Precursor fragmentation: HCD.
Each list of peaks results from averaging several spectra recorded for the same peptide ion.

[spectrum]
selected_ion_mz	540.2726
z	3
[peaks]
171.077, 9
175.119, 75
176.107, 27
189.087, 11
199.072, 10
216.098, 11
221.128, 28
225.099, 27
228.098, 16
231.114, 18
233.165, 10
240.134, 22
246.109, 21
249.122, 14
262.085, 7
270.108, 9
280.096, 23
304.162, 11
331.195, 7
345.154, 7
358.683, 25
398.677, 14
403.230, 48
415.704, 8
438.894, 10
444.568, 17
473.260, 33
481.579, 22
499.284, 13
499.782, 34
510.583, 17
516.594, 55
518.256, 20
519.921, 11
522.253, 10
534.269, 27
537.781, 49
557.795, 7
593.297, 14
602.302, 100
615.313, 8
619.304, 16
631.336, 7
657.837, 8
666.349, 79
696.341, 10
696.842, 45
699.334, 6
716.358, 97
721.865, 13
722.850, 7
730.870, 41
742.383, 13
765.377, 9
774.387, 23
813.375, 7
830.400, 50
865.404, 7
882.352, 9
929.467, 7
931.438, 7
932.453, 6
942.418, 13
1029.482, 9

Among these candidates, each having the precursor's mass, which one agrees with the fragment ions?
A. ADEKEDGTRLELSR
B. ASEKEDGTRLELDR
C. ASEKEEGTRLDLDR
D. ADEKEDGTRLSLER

C
b and y ions matched to peaks: 3 for A, 8 for B, 11 for C and 4 for D.

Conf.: 99%
Peak identities: 175.119 y1 | 270.108 b3-H2O | 403.230 y3 | 444.568 y11+++ | 473.260 y8++ | 516.594 y13+++ | 518.256 y4 | 534.269 p-H2O+++ | 537.781 y9++ | 593.297 y10-H2O++ | 602.302 y10++ | 631.336 y5 | 657.837 y11-NH3++ | 666.349 y11++ | 721.865 y12-H2O++ | 722.850 b13++ | 730.870 y12++ | 765.377 y13-H2O++ | 774.387 y13++